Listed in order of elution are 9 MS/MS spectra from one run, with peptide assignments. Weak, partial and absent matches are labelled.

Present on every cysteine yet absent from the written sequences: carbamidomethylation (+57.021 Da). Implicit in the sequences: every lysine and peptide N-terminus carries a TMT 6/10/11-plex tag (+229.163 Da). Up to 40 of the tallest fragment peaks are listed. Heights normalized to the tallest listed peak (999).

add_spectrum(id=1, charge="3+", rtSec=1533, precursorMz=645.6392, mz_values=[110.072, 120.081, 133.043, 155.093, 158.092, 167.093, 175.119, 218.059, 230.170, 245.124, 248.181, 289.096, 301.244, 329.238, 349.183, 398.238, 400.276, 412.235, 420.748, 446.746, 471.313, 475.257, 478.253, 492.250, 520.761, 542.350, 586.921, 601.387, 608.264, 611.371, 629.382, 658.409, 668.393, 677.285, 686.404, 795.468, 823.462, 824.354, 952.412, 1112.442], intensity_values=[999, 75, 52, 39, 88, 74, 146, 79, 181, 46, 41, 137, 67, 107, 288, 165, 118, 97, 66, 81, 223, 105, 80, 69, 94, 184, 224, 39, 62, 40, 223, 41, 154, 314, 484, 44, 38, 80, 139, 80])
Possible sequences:
1. VAAASGHCGAFS[Dehydrated]GSDSSR (confidence 85%)
Peak assignments: 110.07 [immonium H], 120.08 [immonium F], 133.04 [immonium C(cam)], 158.09 [y1-NH3], 175.12 [y1], 218.06 [CG internal], 230.17 [intact tag], 245.12 [y2-NH3], 289.10 [CGA internal], 301.24 [a1], 329.24 [b1], 349.18 [y3], 400.28 [b2], 412.24 [b7 2+], 471.31 [b3], 492.25 [b8 2+], 520.76 [b9 2+], 542.35 [b4], 601.39 [a5], 608.26 [y6], 611.37 [b5-H2O], 629.38 [b5], 658.41 [a6], 668.39 [b6-H2O], 677.29 [y7], 686.40 [b6], 795.47 [a7], 823.46 [b7], 824.35 [y8], 952.41 [y10], 1112.44 [y11]

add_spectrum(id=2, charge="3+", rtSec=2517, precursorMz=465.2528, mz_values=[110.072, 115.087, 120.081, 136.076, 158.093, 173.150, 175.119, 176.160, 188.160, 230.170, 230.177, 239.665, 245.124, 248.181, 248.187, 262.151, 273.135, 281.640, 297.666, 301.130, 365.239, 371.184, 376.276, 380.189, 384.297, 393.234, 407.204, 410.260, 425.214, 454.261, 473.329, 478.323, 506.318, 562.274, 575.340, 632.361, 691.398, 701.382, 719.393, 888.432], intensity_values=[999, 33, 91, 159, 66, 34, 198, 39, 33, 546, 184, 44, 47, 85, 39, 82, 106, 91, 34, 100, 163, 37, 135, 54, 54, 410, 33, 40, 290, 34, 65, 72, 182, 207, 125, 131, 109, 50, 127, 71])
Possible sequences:
1. YIS[Dehydrated]GSIHYSR (confidence 80%)
2. YISGS[Dehydrated]IHYSR (confidence 10%)
The fragments leave the site open.
Peak assignments for the first candidate: 110.07 [immonium H], 136.08 [immonium Y], 158.09 [y1-NH3], 175.12 [y1], 230.17 [intact tag], 245.12 [y2-NH3], 262.15 [y2], 273.14 [HY-CO internal], 281.64 [y4 2+], 301.13 [HY internal], 365.24 [a1], 393.23 [b1], 407.20 [y3-H2O], 425.21 [y3], 478.32 [a2], 506.32 [b2], 562.27 [y4], 575.34 [b3], 632.36 [b4], 691.40 [a5], 701.38 [b5-H2O], 719.39 [b5], 888.43 [y8]

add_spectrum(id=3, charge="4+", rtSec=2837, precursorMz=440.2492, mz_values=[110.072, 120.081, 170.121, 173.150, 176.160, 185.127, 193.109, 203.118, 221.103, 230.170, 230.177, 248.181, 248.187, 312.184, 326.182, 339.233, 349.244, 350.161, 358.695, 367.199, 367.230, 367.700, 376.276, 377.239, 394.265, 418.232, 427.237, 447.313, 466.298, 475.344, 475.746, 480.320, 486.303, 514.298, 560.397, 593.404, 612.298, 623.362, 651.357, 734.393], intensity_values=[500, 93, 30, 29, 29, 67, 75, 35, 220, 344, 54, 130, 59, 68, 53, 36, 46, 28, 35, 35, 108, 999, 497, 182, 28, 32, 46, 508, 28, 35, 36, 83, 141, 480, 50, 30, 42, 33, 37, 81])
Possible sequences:
1. FHHT[Dehydrated]FSTEIAK (confidence 80%)
2. FHHTFS[Dehydrated]TEIAK (confidence 10%)
The fragments leave the site open.
Peak assignments for the first candidate: 110.07 [immonium H], 120.08 [immonium F], 185.13 [IA internal], 193.11 [HT[Dehydrated]-CO internal], 221.10 [HT[Dehydrated] internal], 230.17 [intact tag], 326.18 [b3 2+], 349.24 [a1], 358.70 [b4-H2O 2+], 367.70 [b4 2+], 376.28 [y1], 377.24 [b1], 447.31 [y2], 475.75 [b6-H2O 2+], 486.30 [a2], 514.30 [b2], 560.40 [y3], 623.36 [a3], 651.36 [b3], 734.39 [b4]

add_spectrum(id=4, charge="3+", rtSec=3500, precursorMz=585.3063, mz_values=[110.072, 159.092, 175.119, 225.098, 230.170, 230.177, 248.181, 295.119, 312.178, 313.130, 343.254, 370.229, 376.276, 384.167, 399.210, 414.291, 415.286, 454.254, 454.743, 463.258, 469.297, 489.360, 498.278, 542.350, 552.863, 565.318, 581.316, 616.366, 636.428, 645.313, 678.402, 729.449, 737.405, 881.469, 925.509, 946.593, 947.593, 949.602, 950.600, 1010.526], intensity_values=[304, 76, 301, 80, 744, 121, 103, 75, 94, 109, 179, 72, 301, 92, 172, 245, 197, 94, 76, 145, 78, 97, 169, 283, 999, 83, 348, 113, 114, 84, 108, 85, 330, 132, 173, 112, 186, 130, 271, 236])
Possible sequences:
1. LAQAN[Ammonia-loss]GWGVM[Oxidation]VSHR (confidence 70%)
Peak assignments: 110.07 [immonium H], 159.09 [immonium W], 175.12 [y1], 230.17 [intact tag], 312.18 [y2], 343.25 [b1], 399.21 [y3], 414.29 [b2], 498.28 [y4], 542.35 [b3], 581.32 [y5-CH4SO], 645.31 [y5], 737.41 [y7-CH4SO], 1010.53 [b8]

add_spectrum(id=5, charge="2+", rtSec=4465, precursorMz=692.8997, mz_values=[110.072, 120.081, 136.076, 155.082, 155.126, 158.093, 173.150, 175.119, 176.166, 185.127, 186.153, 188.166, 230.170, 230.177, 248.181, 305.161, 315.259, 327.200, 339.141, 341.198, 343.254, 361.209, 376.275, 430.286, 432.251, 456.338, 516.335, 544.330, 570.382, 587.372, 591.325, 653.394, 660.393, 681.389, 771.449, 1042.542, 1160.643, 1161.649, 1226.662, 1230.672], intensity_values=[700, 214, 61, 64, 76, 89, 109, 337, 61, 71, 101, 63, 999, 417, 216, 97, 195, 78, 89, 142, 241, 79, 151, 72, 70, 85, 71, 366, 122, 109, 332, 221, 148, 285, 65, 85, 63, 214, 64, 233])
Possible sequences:
1. LSNHIS[Dehydrated]SLFR (confidence 75%)
2. LSNHISS[Dehydrated]LFR (confidence 15%)
The fragments leave the site open.
Peak assignments for the first candidate: 110.07 [immonium H], 120.08 [immonium F], 158.09 [y1-NH3], 175.12 [y1], 230.17 [intact tag], 305.16 [y2-NH3], 315.26 [a1], 339.14 [SNH internal], 343.25 [b1], 430.29 [b2], 432.25 [b6 2+], 516.34 [a3], 544.33 [b3], 591.33 [y5], 653.39 [a4], 681.39 [b4], 1042.54 [y9]

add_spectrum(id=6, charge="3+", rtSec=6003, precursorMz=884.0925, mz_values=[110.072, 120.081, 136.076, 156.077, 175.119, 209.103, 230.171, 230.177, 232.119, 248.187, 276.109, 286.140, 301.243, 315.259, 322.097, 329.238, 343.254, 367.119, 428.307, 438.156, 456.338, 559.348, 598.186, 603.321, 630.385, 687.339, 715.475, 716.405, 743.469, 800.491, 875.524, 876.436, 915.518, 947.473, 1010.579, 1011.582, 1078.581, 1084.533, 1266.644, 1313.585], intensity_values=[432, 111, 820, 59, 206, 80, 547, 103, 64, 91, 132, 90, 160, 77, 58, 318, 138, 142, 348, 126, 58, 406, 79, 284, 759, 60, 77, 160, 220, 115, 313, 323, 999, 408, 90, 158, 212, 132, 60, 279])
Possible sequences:
1. VVMALGDYMGAS[Dehydrated]CHACIGGTNVR (confidence 90%)
Peak assignments: 110.07 [immonium H], 136.08 [immonium Y], 175.12 [y1], 209.10 [HA internal], 230.17 [intact tag], 286.14 [LGD internal], 301.24 [a1], 329.24 [b1], 367.12 [S[Dehydrated]CH internal], 428.31 [b2], 438.16 [AS[Dehydrated]CH internal], 559.35 [b3], 603.32 [y6], 630.39 [b4], 715.48 [a5], 716.41 [y7], 743.47 [b5], 800.49 [b6], 876.44 [y8], 915.52 [b7], 947.47 [y9], 1078.58 [b8], 1084.53 [y10], 1266.64 [b10], 1313.59 [y12]

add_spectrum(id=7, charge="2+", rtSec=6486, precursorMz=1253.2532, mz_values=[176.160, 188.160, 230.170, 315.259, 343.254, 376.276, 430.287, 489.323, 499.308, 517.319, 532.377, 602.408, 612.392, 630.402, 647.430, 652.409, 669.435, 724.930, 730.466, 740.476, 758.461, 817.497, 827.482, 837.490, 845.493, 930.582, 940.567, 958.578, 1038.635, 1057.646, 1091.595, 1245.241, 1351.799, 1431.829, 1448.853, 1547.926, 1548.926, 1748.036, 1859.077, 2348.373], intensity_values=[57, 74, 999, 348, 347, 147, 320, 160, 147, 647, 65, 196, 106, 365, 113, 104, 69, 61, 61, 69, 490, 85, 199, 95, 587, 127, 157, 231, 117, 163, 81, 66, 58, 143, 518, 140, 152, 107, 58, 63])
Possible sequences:
1. ISSIQSIVPALEIANAHRK (confidence 99%)
Peak assignments: 230.17 [intact tag], 315.26 [a1], 343.25 [b1], 376.28 [y1], 430.29 [b2], 489.32 [a3], 499.31 [b3-H2O], 517.32 [b3], 532.38 [y2], 602.41 [a4], 612.39 [b4-H2O], 630.40 [b4], 652.41 [y3-NH3], 669.44 [y3], 724.93 [y11 2+], 730.47 [a5], 740.48 [y4], 758.46 [b5], 817.50 [a6], 827.48 [b6-H2O], 837.49 [y5-NH3], 845.49 [b6], 930.58 [a7], 940.57 [b7-H2O], 958.58 [b7], 1038.64 [y7], 1057.65 [b8], 1351.80 [y10], 1431.83 [y11-NH3], 1448.85 [y11], 1547.93 [y12], 1548.93 [y12 M+1], 1748.04 [y14], 1859.08 [y15-NH3]

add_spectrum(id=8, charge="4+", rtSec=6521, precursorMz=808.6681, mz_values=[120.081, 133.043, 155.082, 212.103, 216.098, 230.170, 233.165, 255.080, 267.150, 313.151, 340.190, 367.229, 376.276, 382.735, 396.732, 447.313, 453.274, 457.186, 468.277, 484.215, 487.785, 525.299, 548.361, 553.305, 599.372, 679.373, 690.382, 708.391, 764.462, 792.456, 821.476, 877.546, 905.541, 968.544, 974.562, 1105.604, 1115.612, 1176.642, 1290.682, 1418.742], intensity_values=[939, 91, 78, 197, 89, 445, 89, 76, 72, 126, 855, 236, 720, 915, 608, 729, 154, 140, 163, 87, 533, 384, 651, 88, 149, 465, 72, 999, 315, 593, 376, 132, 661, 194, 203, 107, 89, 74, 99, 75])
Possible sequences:
1. HTGPGILS[Dehydrated]MANAGPNTNGSQFFICTAK (confidence 90%)
Peak assignments: 120.08 [immonium F], 133.04 [immonium C(cam)], 155.08 [GP internal], 212.10 [PN internal], 216.10 [NT internal], 230.17 [intact tag], 313.15 [PNT internal], 340.19 [b5 2+], 367.23 [b1], 376.28 [y1], 396.73 [b6 2+], 447.31 [y2], 453.27 [b7 2+], 468.28 [b2], 484.22 [PNTNG internal], 487.79 [b8 2+], 525.30 [b3], 548.36 [y3], 553.31 [b9 2+], 679.37 [b5], 690.38 [y4-H2O], 708.39 [y4], 764.46 [a6], 792.46 [b6], 821.48 [y5], 877.55 [a7], 905.54 [b7], 968.54 [y6], 974.56 [b8], 1105.60 [b9], 1115.61 [y7], 1176.64 [b10], 1290.68 [b11], 1418.74 [b13]

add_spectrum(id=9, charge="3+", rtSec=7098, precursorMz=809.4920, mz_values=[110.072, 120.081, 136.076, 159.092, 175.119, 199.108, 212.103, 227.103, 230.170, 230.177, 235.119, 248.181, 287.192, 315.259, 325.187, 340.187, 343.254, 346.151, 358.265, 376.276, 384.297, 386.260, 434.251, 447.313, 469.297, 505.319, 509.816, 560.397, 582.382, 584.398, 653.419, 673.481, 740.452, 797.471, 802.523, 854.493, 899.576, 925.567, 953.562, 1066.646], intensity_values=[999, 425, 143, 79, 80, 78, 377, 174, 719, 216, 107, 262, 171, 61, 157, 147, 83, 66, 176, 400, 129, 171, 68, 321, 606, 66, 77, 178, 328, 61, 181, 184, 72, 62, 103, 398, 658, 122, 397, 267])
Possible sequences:
1. GVT[Dehydrated]IASGGVLPNIHPELLAK (confidence 90%)
Peak assignments: 110.07 [immonium H], 199.11 [PE-CO internal], 212.10 [PN internal], 227.10 [PE internal], 230.17 [intact tag], 235.12 [HP internal], 287.19 [b1], 325.19 [LPN internal], 340.19 [PEL internal], 358.27 [a2], 376.28 [y1], 386.26 [b2], 447.31 [y2], 469.30 [b3], 509.82 [y7-H2O 2+], 560.40 [y3], 582.38 [b4], 653.42 [b5], 673.48 [y4], 740.45 [b6], 797.47 [b7], 802.52 [y5], 854.49 [b8], 899.58 [y6], 925.57 [a9], 953.56 [b9], 1066.65 [b10]

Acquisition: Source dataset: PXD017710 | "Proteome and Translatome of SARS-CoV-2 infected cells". This sample is of Homo sapiens origin. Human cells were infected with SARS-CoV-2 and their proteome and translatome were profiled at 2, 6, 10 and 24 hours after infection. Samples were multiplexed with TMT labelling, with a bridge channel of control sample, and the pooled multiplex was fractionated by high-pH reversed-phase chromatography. Sample details: run type: fraction series; material: cells; fraction: 8. Cleavage enzyme: trypsin. Precursors were fragmented using HCD; instrument: Q Exactive HF.